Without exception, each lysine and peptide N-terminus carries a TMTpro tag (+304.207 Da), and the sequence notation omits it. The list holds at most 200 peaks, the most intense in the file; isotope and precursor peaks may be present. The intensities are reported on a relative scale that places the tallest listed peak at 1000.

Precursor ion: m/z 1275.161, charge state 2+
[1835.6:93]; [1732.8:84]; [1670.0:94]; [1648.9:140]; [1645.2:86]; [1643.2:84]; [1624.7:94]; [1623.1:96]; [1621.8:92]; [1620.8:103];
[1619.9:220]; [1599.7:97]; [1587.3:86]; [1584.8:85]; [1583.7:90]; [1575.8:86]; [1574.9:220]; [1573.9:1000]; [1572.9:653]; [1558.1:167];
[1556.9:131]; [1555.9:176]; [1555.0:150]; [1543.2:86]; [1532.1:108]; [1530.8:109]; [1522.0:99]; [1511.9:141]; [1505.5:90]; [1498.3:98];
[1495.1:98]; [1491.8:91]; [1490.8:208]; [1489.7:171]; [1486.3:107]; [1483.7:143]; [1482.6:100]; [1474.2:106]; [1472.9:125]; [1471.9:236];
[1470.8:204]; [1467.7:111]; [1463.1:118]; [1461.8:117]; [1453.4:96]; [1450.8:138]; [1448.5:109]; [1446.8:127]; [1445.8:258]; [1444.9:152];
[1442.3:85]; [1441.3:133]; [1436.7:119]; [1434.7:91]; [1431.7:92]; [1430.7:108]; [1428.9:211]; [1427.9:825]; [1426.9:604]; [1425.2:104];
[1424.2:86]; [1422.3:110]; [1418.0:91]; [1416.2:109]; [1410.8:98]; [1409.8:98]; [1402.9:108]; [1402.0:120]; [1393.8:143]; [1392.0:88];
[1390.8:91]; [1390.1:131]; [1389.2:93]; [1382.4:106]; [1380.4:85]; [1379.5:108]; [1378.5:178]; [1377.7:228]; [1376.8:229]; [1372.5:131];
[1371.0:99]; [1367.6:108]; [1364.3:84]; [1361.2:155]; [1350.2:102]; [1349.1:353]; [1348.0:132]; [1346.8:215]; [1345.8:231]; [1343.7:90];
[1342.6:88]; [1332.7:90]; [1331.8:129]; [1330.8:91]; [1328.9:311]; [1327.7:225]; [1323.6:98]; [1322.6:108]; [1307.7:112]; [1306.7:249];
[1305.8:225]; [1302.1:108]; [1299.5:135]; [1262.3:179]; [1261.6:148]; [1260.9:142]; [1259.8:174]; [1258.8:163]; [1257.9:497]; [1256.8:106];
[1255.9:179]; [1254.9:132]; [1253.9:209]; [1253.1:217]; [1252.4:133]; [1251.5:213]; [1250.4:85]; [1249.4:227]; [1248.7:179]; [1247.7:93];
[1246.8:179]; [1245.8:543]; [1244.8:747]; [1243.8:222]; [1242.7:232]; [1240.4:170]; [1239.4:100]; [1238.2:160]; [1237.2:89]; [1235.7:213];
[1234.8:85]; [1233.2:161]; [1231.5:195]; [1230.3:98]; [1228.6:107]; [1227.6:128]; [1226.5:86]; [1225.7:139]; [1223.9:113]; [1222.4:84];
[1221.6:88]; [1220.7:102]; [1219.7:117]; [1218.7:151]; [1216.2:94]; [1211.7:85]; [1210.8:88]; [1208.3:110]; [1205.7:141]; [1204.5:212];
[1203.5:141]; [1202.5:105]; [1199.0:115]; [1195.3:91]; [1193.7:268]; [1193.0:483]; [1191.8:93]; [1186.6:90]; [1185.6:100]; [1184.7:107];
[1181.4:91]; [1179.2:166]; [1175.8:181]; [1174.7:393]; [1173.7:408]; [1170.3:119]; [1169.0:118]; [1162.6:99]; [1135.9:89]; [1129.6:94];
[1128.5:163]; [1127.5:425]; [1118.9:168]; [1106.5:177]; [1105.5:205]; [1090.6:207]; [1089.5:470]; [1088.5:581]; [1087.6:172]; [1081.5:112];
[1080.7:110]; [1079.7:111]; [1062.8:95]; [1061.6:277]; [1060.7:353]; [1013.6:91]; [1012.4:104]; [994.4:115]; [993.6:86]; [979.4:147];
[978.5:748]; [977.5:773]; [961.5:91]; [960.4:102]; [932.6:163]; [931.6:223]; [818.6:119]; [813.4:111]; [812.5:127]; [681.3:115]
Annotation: 977.5 y(8); 1105.5 y(9) +Q; 1204.5 y(10) +V; 1376.8 y(12) +AT; 1489.7 y(13) +L; 818.6 b(5); 931.6 b(6) +I; 1060.7 b(7) +E; 1173.7 b(8) +L; 1244.8 b(9) +A; 1345.8 b(10) +T; 1444.9 b(11) +V; 1572.9 b(12) +Q; 1670.0 b(13) +P; 1087.6 y(9)-H2O; 1088.5 y(9)-NH3; 1426.9 b(11)-H2O; 1427.9 b(11)-NH3; 1555.0 b(12)-H2O; 1555.9 b(12)-NH3; 932.6 b(6) 13C; 1061.6 b(7) 13C; 1089.5 y(9)-NH3 13C; 1106.5 y(9) 13C; 1205.7 y(10) 13C; 1245.8 b(9) 13C; 1346.8 b(10) 13C; 1377.7 y(12) 13C; 1428.9 b(11)-NH3 13C; 1556.9 b(12)-NH3 13C
Candidate peptides:
* LNATNIELATVQPGQNFHMF: confident
Mods: only the fixed ones; Formula: C108[13C]7H178N28[15N]2O33S; Calculated monoisotopic mass: 2548.3069 Da; Backbone bonds with an ion: 9 of 19; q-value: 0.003; From protein: Proteasome subunit alpha type-5 (PSMA5, P28066); Protein positions: 210-229; Taxon: Homo sapiens; Cleavage: one end was not made by the enzyme

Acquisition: Material from Homo sapiens was analysed. Sample conditions: strain: HEK293T; material: cultured cells; extract: AHA-labelled newly synthesized proteins, streptavidin enrichment. Proteins were proteolysed with trypsin. MS2 spectra: CID, acquired on Orbitrap Fusion Lumos. Fragment tolerance: 0.5 m/z.